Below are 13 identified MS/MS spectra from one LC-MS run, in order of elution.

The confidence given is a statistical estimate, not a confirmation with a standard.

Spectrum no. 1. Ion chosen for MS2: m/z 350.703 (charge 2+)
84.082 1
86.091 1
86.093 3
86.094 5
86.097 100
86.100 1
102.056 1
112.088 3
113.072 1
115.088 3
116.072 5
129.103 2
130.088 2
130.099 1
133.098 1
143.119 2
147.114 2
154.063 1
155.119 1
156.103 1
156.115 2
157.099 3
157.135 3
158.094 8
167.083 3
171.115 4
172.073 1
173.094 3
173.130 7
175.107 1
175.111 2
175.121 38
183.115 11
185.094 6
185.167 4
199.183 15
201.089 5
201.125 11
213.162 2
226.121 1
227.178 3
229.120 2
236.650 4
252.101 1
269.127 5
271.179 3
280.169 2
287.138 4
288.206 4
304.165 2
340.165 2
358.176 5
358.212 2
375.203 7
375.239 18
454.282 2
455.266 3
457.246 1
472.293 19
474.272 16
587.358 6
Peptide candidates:
  GVSVNPK 85%
Peak identities: {"84.082": "imm K-NH3", "129.103": "a2", "130.088": "y1-NH3", "147.114": "y1", "157.099": "b2", "226.121": "b3-H2O", "358.212": "y3", "457.246": "b5"}

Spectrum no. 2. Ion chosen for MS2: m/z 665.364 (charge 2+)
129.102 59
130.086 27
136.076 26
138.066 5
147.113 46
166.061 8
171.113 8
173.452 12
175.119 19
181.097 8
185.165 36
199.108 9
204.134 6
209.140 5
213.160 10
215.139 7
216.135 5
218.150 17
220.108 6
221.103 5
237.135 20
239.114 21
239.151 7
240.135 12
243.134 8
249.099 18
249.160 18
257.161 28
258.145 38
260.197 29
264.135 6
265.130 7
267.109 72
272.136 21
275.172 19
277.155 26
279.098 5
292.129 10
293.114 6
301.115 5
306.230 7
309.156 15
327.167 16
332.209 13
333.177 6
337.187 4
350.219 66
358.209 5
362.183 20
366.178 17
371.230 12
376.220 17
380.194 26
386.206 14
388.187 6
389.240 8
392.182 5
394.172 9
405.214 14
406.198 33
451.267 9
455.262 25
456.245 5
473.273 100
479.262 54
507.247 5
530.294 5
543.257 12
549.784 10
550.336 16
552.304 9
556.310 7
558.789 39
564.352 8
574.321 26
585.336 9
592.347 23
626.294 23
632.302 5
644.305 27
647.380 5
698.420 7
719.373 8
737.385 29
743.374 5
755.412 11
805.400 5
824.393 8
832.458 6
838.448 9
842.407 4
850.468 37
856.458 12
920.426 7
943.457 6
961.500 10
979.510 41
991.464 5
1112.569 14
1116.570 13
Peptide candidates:
  IVHEIYTPTQK selected as M+1 90%
Peak identities: {"129.102": "y1-H2O", "130.086": "y1-NH3", "136.076": "imm Y", "147.113": "y1", "171.113": "internal-TP-CO", "181.097": "internal-TP-H2O", "185.165": "a2", "199.108": "internal-TP", "209.140": "internal-VH-CO", "213.160": "b2", "215.139": "internal-EI-CO", "237.135": "internal-VH", "239.114": "internal-HE-CO", "243.134": "internal-EI", "249.099": "internal-HE-H2O", "249.160": "internal-IY-CO", "257.161": "y2-H2O", "258.145": "y2-NH3", "267.109": "internal-HE", "275.172": "y2", "277.155": "internal-IY", "309.156": "internal-PTQ-H2O", "327.167": "internal-PTQ", "332.209": "b3-H2O", "350.219": "b3", "358.209": "y3-H2O", "362.183": "internal-HEI-H2O", "366.178": "internal-VHE", "376.220": "y3", "380.194": "internal-HEI", "388.187": "internal-EIY-H2O", "406.198": "internal-EIY", "451.267": "a4", "455.262": "y4-H2O", "456.245": "y4-NH3", "473.273": "y4", "479.262": "b4", "507.247": "internal-EIYT", "543.257": "internal-HEIY", "549.784": "y9-H2O 2+", "556.310": "y5-H2O", "558.789": "y9 2+", "564.352": "a5", "574.321": "y5", "592.347": "b5", "719.373": "y6-H2O", "737.385": "y6", "755.412": "b6", "832.458": "y7-H2O", "838.448": "b7-H2O", "850.468": "y7", "856.458": "b7", "961.500": "y8-H2O", "979.510": "y8", "1116.570": "y9"}

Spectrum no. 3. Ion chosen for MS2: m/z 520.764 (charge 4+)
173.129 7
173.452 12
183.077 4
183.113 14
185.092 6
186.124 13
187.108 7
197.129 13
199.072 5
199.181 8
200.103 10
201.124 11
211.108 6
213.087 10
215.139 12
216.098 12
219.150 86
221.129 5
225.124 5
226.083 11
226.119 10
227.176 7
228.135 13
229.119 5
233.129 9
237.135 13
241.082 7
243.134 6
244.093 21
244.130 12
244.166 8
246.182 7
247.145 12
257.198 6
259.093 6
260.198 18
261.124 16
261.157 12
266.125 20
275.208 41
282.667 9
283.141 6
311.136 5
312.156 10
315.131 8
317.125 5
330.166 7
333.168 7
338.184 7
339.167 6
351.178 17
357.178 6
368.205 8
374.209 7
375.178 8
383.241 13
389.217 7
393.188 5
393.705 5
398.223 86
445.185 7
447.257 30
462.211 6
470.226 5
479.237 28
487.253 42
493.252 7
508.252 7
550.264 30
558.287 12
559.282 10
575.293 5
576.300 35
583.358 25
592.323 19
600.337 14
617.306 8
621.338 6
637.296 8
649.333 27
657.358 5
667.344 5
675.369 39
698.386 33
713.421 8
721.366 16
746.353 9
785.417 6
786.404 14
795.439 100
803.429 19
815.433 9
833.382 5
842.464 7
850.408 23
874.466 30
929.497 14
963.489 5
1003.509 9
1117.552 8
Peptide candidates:
  NVHQLEELNEAQVEGDKK 99%
Peak identities: {"186.124": "a2", "187.108": "y3-NH3 2+", "257.198": "y2-H2O", "275.208": "y2", "315.131": "internal-NEA", "333.168": "b3-H2O", "339.167": "internal-ELN-H2O", "351.178": "b3", "357.178": "internal-ELN", "393.705": "y7-NH3 2+", "447.257": "y4", "462.211": "b4-NH3", "479.237": "b4", "493.252": "y9-H2O 2+", "508.252": "internal-HQLE", "558.287": "y5-H2O", "559.282": "y10 2+", "575.293": "b5-NH3", "576.300": "y5", "592.323": "b5", "657.358": "y6-H2O", "675.369": "y6", "721.366": "b6", "785.417": "y7-H2O", "786.404": "y7-NH3", "803.429": "y7", "833.382": "b7-NH3", "850.408": "b7", "874.466": "y8", "963.489": "b8", "1003.509": "y9", "1117.552": "y10"}

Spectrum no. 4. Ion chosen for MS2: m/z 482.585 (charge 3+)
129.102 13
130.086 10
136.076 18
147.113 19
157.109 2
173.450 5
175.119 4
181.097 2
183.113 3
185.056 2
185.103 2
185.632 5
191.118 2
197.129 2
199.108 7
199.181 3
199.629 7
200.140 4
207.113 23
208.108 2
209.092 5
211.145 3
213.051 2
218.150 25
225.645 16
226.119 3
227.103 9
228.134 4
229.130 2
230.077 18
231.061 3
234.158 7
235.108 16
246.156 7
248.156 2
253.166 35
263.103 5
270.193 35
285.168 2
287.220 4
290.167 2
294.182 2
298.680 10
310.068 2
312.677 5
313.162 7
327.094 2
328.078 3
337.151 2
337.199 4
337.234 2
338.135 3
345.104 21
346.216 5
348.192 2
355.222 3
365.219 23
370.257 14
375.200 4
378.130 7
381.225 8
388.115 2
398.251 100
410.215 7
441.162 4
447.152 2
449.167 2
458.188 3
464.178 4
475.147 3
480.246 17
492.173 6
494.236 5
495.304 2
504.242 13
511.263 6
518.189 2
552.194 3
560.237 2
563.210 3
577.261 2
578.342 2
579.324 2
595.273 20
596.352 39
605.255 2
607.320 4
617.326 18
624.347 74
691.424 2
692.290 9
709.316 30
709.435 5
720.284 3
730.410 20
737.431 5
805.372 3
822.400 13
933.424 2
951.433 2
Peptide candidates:
  LRQPELNDDFAK 99%
Peak identities: {"129.102": "y1-H2O", "130.086": "y1-NH3", "147.113": "y1", "183.113": "y3 2+", "191.118": "b3-NH3 2+", "199.108": "internal-PE-CO", "199.629": "b3 2+", "200.140": "y2-H2O", "209.092": "internal-PE-H2O", "218.150": "y2", "226.119": "internal-QP", "227.103": "internal-PE", "228.134": "internal-LN", "230.077": "internal-ND", "231.061": "internal-DD", "248.156": "b4 2+", "253.166": "b2-NH3", "263.103": "internal-DF", "270.193": "b2", "285.168": "internal-RQ", "312.677": "b5 2+", "345.104": "internal-NDD", "348.192": "y3-NH3", "365.219": "y3", "370.257": "a3", "378.130": "internal-DDF", "381.225": "b3-NH3", "398.251": "b3", "449.167": "internal-DDFA", "458.188": "internal-LNDD", "480.246": "y4", "492.173": "internal-NDDF", "495.304": "b4", "511.263": "internal-RQPE", "577.261": "y5-H2O", "595.273": "y5", "596.352": "a5", "607.320": "b5-NH3", "624.347": "b5", "692.290": "y6-NH3", "709.316": "y6", "709.435": "a6", "737.431": "b6", "805.372": "y7-NH3", "822.400": "y7", "933.424": "y8-H2O"}
Likely co-fragmented peptide: AYLIEEAR (2+, m/z 482.76): y1 175.119, b2 235.108, y2 246.156, y3 375.200, y4 504.242, y5 617.326, y6 730.410

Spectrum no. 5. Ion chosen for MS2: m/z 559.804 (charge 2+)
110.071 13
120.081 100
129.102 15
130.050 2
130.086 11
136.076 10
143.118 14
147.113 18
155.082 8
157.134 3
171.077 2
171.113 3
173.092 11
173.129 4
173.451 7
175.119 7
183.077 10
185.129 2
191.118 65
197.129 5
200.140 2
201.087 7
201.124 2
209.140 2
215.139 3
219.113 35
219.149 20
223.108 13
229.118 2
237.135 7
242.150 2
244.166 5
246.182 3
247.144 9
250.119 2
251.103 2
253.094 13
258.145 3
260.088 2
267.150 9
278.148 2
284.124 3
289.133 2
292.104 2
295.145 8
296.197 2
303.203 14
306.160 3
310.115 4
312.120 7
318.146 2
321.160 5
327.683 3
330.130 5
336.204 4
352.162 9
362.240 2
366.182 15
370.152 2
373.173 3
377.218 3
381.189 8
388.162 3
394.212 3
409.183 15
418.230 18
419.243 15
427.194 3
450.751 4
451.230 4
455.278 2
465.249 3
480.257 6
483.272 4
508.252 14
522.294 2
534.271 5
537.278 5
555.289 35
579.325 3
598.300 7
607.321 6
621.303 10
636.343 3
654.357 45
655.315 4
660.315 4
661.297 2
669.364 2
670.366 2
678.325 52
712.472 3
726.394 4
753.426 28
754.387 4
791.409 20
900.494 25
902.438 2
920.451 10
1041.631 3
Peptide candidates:
  AFFVVHDGVK 99%
Peak identities: {"110.071": "imm H", "120.081": "imm F", "129.102": "y1-H2O", "130.086": "y1-NH3", "147.113": "y1", "191.118": "a2", "209.140": "internal-VH-CO", "219.113": "b2", "219.149": "internal-FV-CO", "237.135": "internal-VH", "246.182": "y2", "247.144": "internal-FV", "253.094": "internal-HD", "267.150": "internal-FF-CO", "278.148": "y5 2+", "295.145": "internal-FF", "303.203": "y3", "310.115": "internal-HDG", "327.683": "y6 2+", "336.204": "internal-VVH", "352.162": "internal-VHD", "366.182": "b3", "377.218": "y7 2+", "394.212": "internal-FFV", "409.183": "internal-VHDG", "418.230": "y4", "450.751": "y8 2+", "451.230": "internal-VVHD", "465.249": "b4", "483.272": "internal-FVVH", "537.278": "y5-H2O", "555.289": "y5", "636.343": "y6-H2O", "654.357": "y6", "753.426": "y7", "900.494": "y8"}
Likely co-fragmented peptide: EAELGSDLMR (2+, m/z 560.77): y1 175.119, b2 201.087, y2 306.160, b3 330.130, y3 419.243, y4 534.271, y5 621.303, y6 678.325, y7 791.409, y8 920.451

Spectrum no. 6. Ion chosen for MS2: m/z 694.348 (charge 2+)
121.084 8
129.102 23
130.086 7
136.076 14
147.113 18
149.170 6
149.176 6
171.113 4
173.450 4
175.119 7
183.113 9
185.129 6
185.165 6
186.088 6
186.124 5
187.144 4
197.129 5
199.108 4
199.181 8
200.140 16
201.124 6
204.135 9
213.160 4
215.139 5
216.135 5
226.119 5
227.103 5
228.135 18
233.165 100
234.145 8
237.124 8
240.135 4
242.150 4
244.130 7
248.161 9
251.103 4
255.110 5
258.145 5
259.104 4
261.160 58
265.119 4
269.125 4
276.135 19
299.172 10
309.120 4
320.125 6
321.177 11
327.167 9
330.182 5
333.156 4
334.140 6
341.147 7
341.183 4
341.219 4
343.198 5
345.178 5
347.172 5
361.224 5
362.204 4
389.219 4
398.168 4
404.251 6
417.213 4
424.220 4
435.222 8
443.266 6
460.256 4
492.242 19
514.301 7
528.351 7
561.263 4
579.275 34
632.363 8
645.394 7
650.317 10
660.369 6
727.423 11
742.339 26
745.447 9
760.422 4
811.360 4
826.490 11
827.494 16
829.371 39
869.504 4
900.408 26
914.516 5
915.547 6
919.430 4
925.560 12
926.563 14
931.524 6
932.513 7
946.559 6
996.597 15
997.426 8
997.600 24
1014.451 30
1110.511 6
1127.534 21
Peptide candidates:
  FLLNASYSGNSSK 99%
Peak identities: {"129.102": "y1-H2O", "130.086": "y1-NH3", "136.076": "imm Y", "147.113": "y1", "186.088": "internal-NA", "200.140": "internal-LN-CO", "216.135": "y2-H2O", "228.135": "internal-LN", "233.165": "a2", "234.145": "y2", "251.103": "internal-SY", "259.104": "internal-SGN", "261.160": "b2", "299.172": "internal-LNA", "321.177": "y3", "341.219": "internal-LLN", "417.213": "y4-H2O", "435.222": "y4", "492.242": "y5", "561.263": "y6-H2O", "579.275": "y6", "742.339": "y7", "811.360": "y8-H2O", "829.371": "y8", "900.408": "y9", "997.426": "y10-NH3", "1014.451": "y10", "1110.511": "y11-NH3", "1127.534": "y11"}
Likely co-fragmented peptide: AGFIAVVGRPNVGK (2+, m/z 692.91): y2 204.135, b3 276.135, b4 389.219, b5 460.256, y5 514.301, y7 727.423, y8 826.490, y9 925.560, y10 996.597

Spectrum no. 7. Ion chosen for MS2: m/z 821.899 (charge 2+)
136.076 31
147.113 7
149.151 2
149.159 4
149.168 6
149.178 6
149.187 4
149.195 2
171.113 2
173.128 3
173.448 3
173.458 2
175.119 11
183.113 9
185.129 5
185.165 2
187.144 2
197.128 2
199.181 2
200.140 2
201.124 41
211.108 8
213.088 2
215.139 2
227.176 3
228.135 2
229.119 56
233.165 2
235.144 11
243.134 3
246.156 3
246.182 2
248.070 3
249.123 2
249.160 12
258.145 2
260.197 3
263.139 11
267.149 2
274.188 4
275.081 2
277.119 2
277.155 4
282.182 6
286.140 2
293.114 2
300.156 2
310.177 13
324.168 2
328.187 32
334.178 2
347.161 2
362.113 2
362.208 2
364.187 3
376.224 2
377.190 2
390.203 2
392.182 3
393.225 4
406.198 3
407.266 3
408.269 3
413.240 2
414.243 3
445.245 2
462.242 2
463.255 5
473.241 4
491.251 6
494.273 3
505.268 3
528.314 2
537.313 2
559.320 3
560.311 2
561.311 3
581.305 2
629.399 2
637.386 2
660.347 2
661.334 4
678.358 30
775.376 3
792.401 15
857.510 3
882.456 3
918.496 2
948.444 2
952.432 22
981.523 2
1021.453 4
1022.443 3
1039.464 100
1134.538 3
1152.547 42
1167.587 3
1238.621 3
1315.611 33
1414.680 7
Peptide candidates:
  EVVYISC[Carbamidomethyl]NPSTFAR 99%
Peak identities: {"136.076": "imm Y", "175.119": "y1", "201.124": "a2", "211.108": "b2-H2O", "229.119": "b2", "235.144": "internal-VY-CO", "246.156": "y2", "248.070": "internal-SC[Carbamidomethyl]", "249.123": "internal-TF", "249.160": "internal-YI-CO", "263.139": "internal-VY", "275.081": "internal-C[Carbamidomethyl]N", "277.155": "internal-YI", "286.140": "internal-PST", "310.177": "b3-H2O", "328.187": "b3", "362.113": "internal-SC[Carbamidomethyl]N", "362.208": "internal-VVY", "364.187": "internal-YIS", "376.224": "internal-VYI", "393.225": "y3", "463.255": "a4", "473.241": "b4-H2O", "491.251": "b4", "494.273": "y4", "581.305": "y5", "660.347": "y6-H2O", "661.334": "y6-NH3", "678.358": "y6", "775.376": "y7-NH3", "792.401": "y7", "952.432": "y8", "1021.453": "y9-H2O", "1022.443": "y9-NH3", "1039.464": "y9", "1134.538": "y10-H2O", "1152.547": "y10", "1315.611": "y11", "1414.680": "y12"}

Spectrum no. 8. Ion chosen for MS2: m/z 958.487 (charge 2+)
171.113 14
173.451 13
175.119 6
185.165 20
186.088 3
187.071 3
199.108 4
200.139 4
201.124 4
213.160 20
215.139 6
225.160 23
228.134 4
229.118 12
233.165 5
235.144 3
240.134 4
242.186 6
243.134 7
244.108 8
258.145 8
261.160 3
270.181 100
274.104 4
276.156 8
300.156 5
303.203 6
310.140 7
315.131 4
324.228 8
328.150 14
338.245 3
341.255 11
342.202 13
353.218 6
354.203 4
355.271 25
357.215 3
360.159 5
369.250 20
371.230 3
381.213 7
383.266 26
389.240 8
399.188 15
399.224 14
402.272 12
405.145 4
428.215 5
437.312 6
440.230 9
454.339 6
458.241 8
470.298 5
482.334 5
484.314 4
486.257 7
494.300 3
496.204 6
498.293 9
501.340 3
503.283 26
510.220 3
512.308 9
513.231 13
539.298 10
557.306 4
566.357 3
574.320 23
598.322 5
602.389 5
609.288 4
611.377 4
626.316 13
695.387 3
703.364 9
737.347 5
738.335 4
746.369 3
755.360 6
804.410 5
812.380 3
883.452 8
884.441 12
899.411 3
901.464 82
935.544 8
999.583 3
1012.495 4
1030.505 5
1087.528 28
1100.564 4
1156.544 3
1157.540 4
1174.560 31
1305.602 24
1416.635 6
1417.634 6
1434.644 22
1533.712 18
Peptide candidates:
  LGVIVEMSGEPTEANLEK 99%
Peak identities: {"171.113": "b2", "185.165": "internal-VI-CO", "186.088": "internal-AN", "187.071": "internal-GE", "199.108": "internal-PT", "200.139": "internal-NL-CO", "201.124": "internal-VE-CO", "213.160": "internal-VI", "215.139": "internal-LE-CO", "228.134": "internal-NL", "229.118": "internal-VE", "242.186": "a3", "243.134": "internal-LE", "258.145": "y2-H2O", "270.181": "b3", "274.104": "internal-SGE", "276.156": "y2", "310.140": "internal-EPT-H2O", "315.131": "internal-EAN", "328.150": "internal-EPT", "342.202": "internal-IVE", "355.271": "a4", "360.159": "internal-VEM", "369.250": "internal-GVIV", "371.230": "y3-H2O", "383.266": "b4", "389.240": "y3", "399.188": "internal-PTEA", "405.145": "internal-EMSG", "428.215": "internal-EANL", "454.339": "a5", "482.334": "b5", "486.257": "y4-NH3", "503.283": "y4", "513.231": "internal-PTEAN", "574.320": "y5", "611.377": "b6", "626.316": "internal-PTEANL", "703.364": "y6", "804.410": "y7", "883.452": "y8-H2O", "884.441": "y8-NH3", "901.464": "y8", "1012.495": "y9-H2O", "1030.505": "y9", "1087.528": "y10", "1156.544": "y11-H2O", "1157.540": "y11-NH3", "1174.560": "y11", "1305.602": "y12", "1416.635": "y13-H2O", "1417.634": "y13-H2O isotope", "1434.644": "y13", "1533.712": "y14"}

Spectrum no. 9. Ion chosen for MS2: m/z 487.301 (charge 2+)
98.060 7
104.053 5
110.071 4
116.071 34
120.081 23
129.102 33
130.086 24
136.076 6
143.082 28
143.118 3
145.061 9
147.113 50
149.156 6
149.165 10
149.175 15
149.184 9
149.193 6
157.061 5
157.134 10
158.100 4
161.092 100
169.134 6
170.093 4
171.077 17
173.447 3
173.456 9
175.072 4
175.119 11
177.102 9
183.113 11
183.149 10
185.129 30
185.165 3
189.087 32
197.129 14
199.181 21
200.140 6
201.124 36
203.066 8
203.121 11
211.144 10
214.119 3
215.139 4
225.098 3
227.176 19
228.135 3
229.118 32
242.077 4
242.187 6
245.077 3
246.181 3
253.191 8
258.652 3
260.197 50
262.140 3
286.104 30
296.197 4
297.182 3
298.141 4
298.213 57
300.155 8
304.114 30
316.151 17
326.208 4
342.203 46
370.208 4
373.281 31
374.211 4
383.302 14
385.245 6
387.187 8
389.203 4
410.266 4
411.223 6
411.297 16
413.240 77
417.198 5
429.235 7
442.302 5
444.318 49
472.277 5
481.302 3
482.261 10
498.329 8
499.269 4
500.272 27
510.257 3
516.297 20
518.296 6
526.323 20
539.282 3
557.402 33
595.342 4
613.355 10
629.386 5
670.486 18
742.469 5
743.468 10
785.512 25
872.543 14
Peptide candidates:
  TSDLIALIK 99%
Peak identities: {"129.102": "y1-H2O", "130.086": "y1-NH3", "147.113": "y1", "161.092": "a2", "171.077": "b2-H2O", "189.087": "b2", "242.187": "y2-H2O", "260.197": "y2", "286.104": "b3-H2O", "298.141": "internal-SDL-H2O", "298.213": "internal-LIA", "304.114": "b3", "316.151": "internal-SDL", "342.203": "internal-DLI", "373.281": "y3", "389.203": "a4", "411.297": "internal-LIAL", "413.240": "internal-DLIA", "417.198": "b4", "429.235": "internal-SDLI", "444.318": "y4", "557.402": "y5", "670.486": "y6", "785.512": "y7", "872.543": "y8"}

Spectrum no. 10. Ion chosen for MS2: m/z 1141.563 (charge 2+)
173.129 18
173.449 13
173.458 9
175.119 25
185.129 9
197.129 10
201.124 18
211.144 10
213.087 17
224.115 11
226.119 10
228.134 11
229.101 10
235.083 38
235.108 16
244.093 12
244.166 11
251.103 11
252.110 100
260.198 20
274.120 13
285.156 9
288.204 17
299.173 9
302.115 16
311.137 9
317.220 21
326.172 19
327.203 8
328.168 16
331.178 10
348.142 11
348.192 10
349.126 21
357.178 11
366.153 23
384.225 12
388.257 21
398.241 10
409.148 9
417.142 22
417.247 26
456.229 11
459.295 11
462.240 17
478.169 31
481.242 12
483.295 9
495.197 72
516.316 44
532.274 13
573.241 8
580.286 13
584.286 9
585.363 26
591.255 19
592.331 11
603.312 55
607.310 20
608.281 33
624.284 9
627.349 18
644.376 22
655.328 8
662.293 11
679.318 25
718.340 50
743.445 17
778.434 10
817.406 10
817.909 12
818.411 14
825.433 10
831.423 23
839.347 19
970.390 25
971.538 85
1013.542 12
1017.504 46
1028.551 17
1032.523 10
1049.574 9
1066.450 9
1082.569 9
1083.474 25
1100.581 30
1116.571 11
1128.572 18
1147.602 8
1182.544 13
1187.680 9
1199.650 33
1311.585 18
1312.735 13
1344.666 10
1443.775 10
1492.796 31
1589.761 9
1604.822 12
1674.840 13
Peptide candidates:
  NHNEIAC[Carbamidomethyl]MIVEPMVQGAAGIK 99%
Peak identities: {"185.129": "internal-IA", "224.115": "a2", "228.134": "internal-VQ", "229.101": "internal-PM", "235.083": "b2-NH3", "244.093": "internal-NE", "252.110": "b2", "260.198": "y2", "285.156": "internal-VQG", "317.220": "y3", "326.172": "internal-VEP", "328.168": "internal-PMV", "348.142": "b3-H2O", "349.126": "b3-NH3", "357.178": "internal-NEI", "366.153": "b3", "388.257": "y4", "456.229": "internal-PMVQ", "459.295": "y5", "478.169": "b4-NH3", "495.197": "b4", "516.316": "y6", "580.286": "a5", "584.286": "internal-PMVQGA", "591.255": "b5-NH3", "608.281": "b5", "627.349": "y7-NH3", "644.376": "y7", "662.293": "b6-NH3", "679.318": "b6", "743.445": "y8", "839.347": "b7", "970.390": "b8", "971.538": "y10", "1066.450": "b9-NH3", "1082.569": "y11-H2O", "1083.474": "b9", "1100.581": "y11", "1182.544": "b10", "1199.650": "y12", "1311.585": "b11", "1312.735": "y13", "1443.775": "y14", "1674.840": "y16"}

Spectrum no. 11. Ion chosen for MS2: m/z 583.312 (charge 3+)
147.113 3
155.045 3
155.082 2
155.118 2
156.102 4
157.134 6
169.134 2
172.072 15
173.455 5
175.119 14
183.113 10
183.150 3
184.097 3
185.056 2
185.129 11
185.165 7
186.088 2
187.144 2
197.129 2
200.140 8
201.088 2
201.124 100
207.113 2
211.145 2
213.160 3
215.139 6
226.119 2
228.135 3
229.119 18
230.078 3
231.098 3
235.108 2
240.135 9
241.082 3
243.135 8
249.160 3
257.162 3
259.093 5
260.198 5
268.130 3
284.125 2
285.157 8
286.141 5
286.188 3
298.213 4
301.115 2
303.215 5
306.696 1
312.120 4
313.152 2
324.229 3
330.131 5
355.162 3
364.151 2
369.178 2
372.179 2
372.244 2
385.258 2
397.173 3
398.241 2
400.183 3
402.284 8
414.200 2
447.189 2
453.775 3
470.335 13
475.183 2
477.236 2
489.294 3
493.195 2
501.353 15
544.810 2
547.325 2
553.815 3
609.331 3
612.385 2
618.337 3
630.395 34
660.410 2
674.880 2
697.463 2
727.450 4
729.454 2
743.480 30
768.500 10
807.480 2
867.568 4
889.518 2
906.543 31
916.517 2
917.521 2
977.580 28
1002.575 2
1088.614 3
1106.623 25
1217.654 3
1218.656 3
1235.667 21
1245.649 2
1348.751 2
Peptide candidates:
  DLGNIEEAYIEVVKR 99%
Peak identities: {"172.072": "internal-GN", "175.119": "y1", "200.140": "internal-NI-CO", "201.088": "internal-EA", "201.124": "a2", "207.113": "internal-AY-CO", "215.139": "internal-IE-CO", "228.135": "internal-NI", "229.119": "b2", "231.098": "internal-EE-CO", "235.108": "internal-AY", "241.082": "internal-EE-H2O", "243.135": "internal-IE", "259.093": "internal-EE", "268.130": "b3-H2O", "285.157": "internal-LGN", "286.141": "b3", "286.188": "y2-NH3", "303.215": "y2", "306.696": "y5-H2O 2+", "312.120": "internal-EEA-H2O", "330.131": "internal-EEA", "364.151": "internal-EAY", "372.179": "internal-IEE", "372.244": "y6 2+", "385.258": "y3-NH3", "398.241": "internal-LGNI", "400.183": "b4", "402.284": "y3", "414.200": "internal-GNIE", "453.775": "y7 2+", "477.236": "internal-EAYI", "489.294": "y8 2+", "493.195": "internal-EEAY", "501.353": "y4", "544.810": "y9-H2O 2+", "553.815": "y9 2+", "609.331": "y10-H2O 2+", "612.385": "y5-H2O", "618.337": "y10 2+", "630.395": "y5", "674.880": "y11 2+", "743.480": "y6", "889.518": "y7-NH3", "906.543": "y7", "977.580": "y8", "1088.614": "y9-H2O", "1106.623": "y9", "1217.654": "y10-H2O", "1218.656": "y10-H2O isotope", "1235.667": "y10", "1348.751": "y11"}

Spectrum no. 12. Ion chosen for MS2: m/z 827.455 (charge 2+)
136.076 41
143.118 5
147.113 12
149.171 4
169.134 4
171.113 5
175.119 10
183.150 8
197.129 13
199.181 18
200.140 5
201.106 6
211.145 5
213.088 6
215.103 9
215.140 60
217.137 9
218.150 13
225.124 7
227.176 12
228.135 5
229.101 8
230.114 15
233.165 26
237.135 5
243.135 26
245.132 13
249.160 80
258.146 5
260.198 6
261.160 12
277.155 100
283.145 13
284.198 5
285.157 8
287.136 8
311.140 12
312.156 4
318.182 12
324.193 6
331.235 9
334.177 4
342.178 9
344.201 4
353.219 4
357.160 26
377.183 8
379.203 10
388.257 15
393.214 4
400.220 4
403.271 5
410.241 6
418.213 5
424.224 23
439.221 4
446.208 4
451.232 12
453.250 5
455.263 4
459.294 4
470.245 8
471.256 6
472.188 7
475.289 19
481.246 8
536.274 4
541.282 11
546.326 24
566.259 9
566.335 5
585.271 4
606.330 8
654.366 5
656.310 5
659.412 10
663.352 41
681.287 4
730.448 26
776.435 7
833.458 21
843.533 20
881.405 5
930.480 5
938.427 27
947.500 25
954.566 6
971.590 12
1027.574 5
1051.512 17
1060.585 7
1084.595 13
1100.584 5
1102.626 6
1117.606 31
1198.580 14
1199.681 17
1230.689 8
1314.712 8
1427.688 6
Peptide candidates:
  IYFIGINGIGMSGLAK 99%
Peak identities: {"136.076": "imm Y", "147.113": "y1", "200.140": "y2-H2O", "218.150": "y2", "228.135": "internal-GIG", "249.160": "a2", "258.146": "internal-SGL", "277.155": "b2", "284.198": "internal-IGI", "285.157": "internal-GIN", "318.182": "internal-FIG", "331.235": "y3", "342.178": "internal-GING", "388.257": "y4", "424.224": "b3", "475.289": "y5", "481.246": "internal-YFIG", "606.330": "y6", "663.352": "y7", "776.435": "y8", "833.458": "y9", "930.480": "y10-NH3", "947.500": "y10", "1060.585": "y11", "1100.584": "y12-NH3", "1117.606": "y12", "1230.689": "y13"}

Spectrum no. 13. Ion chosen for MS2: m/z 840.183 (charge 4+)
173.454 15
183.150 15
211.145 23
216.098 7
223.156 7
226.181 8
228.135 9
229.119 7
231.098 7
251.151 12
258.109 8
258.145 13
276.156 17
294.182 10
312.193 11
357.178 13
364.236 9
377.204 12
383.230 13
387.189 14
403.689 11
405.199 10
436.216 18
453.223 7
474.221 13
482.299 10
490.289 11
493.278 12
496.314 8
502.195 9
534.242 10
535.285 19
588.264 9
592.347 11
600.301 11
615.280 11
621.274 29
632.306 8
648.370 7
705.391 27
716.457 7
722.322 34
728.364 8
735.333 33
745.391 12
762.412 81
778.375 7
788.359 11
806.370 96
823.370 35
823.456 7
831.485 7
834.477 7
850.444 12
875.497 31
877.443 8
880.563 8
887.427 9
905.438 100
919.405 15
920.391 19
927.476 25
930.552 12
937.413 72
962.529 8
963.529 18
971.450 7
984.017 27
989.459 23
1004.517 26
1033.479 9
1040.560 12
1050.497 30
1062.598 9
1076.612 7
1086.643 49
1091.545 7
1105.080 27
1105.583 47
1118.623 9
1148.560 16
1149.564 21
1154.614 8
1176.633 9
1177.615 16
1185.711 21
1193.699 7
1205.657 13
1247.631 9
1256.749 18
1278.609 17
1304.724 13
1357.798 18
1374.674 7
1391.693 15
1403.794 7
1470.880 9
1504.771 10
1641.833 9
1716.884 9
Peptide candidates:
  KTEDGGFAVVSGVQEVIHLIEVLNTTSEEEK 99%
Peak identities: {"216.098": "internal-NT", "223.156": "internal-IH-CO", "228.135": "internal-VQ", "229.119": "internal-EV", "231.098": "internal-TE", "251.151": "internal-IH", "258.109": "internal-QE", "258.145": "y2-H2O", "276.156": "y2", "357.178": "internal-VQE", "364.236": "internal-IHL", "387.189": "y3-H2O", "403.689": "b8 2+", "405.199": "y3", "453.223": "b9 2+", "474.221": "b4", "493.278": "internal-HLIE", "534.242": "y4", "588.264": "b6", "621.274": "y5", "722.322": "y6", "735.333": "b7", "778.375": "a8", "788.359": "b8-H2O", "806.370": "b8", "823.370": "y7", "877.443": "a9", "887.427": "b9-H2O", "905.438": "b9", "919.405": "y8-H2O", "920.391": "y8-NH3", "927.476": "b18 2+", "937.413": "y8", "984.017": "b19 2+", "1033.479": "y9-NH3", "1040.560": "b20 2+", "1050.497": "y9", "1091.545": "b11", "1105.080": "b21 2+", "1105.583": "y19 2+", "1148.560": "b12", "1149.564": "y10", "1154.614": "b22 2+", "1177.615": "y21 2+", "1247.631": "b13", "1278.609": "y11", "1374.674": "y12-NH3", "1391.693": "y12", "1504.771": "y13", "1641.833": "y14", "1716.884": "b17"}

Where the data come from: The sample under study is from Fusobacterium nucleatum subsp. nucleatum ATCC 23726. The sample: strain: ATCC 23726; material: cells; genome: NZ_CP028109.1. Cleavage enzyme: trypsin. Spectra were acquired by HCD fragmentation; the instrument was Orbitrap Fusion.